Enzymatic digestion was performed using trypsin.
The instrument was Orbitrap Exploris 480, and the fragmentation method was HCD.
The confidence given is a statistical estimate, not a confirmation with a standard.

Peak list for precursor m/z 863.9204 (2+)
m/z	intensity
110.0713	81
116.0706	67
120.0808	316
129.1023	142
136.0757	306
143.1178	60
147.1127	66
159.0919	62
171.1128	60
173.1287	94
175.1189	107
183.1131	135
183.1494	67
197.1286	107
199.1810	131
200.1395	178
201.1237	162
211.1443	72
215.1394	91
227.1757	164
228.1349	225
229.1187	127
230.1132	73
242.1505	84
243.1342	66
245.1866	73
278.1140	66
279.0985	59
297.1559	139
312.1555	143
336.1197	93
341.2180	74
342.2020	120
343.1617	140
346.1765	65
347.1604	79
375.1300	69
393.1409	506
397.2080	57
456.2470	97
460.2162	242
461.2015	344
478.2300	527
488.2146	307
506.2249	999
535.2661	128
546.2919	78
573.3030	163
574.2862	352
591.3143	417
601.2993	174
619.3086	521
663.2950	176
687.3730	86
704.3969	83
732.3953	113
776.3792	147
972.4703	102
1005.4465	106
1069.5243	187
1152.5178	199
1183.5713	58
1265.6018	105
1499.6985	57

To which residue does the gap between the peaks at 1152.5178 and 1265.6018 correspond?
The distance between the peaks is 113.0840, which fits the residue mass of leucine or isoleucine (L/I), 113.0841.

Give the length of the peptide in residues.
It contains 14 residues.

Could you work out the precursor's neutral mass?
It comes to 1725.826 Da, via (m/z − 1.00728) × 2.

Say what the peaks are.
- F immonium, 120.0808
- y1, 175.1189
- a2, 200.1395
- b2, 228.1349
- b3-H2O, 297.1559
- y5, 663.2950
- y6, 776.3792
- y8, 1005.4465
- y9, 1152.5178
- y10, 1265.6018
- y12, 1499.6985

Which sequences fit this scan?
* NLSFLFNDLPMMER (confidence 0.99)